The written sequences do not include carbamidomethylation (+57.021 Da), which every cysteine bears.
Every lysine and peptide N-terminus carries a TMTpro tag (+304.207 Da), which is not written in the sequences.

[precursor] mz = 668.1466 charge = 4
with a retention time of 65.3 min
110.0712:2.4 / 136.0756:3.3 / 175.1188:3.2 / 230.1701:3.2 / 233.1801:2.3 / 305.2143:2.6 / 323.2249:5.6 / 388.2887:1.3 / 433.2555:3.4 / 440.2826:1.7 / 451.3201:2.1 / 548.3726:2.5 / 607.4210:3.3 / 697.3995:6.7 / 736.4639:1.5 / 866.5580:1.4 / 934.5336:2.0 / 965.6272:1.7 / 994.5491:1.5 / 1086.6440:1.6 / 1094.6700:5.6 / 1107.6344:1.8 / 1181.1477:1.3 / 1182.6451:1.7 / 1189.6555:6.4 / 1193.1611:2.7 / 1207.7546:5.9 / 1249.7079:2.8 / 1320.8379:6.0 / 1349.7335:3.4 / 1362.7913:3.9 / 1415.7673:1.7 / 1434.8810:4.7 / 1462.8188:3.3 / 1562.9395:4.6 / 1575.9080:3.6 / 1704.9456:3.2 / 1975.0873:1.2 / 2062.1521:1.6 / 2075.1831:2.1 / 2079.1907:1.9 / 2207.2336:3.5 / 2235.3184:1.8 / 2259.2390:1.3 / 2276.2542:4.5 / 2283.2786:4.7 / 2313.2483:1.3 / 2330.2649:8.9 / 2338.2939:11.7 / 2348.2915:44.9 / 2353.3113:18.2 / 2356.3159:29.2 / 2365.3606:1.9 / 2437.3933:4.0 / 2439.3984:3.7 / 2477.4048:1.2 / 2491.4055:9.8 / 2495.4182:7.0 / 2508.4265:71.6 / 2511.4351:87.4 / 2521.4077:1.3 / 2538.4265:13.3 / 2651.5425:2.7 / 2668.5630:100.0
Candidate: EKVELLNQLEEEKR
Confidence: highly likely
Elemental formula: C99[13C]21H204N24[15N]6O36 | Theoretical neutral mass: 2668.5581 Da | Precursor mass error: -0.3 ppm | Share of listed intensity explained: 11% | Bond coverage: 12 of 13 | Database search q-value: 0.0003 | Neutral mass: 2668.557 Da | Order not shown by the fragments: E1-K2
Assigned peaks: b6 1320.84 | b5 1207.75 | b4 1094.67 | b7 1434.88 | b8 1562.94 | y10 1575.91 | y8 1349.73 | y4++ 433.26 | y9 1462.82 | y2 607.42 | y11 1704.95 | y1 175.12 | intact tag 305.21 | y6 1107.63 | b3 965.63 | y3 736.46 | y5 994.55 | b2 866.56

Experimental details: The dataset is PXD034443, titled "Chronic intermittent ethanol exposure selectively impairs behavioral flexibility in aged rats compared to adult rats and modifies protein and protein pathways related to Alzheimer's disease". The material is from Rattus norvegicus. The sample: material: hippocampus; time: aged (70 weeks old at start); tmt mix: ethanol gavage and water gavage rats; fraction: 2. Digestion was done with trypsin. Instrument of acquisition: Q Exactive HF.